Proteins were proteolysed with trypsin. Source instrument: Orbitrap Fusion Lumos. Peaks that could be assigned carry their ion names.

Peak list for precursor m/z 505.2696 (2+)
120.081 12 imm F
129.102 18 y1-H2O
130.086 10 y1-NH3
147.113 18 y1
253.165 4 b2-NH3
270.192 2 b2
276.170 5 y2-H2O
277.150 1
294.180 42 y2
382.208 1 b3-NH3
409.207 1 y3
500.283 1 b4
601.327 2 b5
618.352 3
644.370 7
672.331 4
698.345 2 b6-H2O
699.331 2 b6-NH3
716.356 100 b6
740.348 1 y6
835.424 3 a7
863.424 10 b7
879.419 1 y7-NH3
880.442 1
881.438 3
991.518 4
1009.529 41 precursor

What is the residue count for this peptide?
Residue count: 8.

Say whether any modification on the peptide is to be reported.
No modifications to list.

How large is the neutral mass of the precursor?
Result 1008.525 Da; calc: (m/z − 1.00728) × 2.

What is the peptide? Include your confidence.
IRETTDFK
Estimated confidence: very strong
Other contenders: none close

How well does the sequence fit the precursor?
The m/z should be 505.2693 in theory, so the error is +0.6 ppm.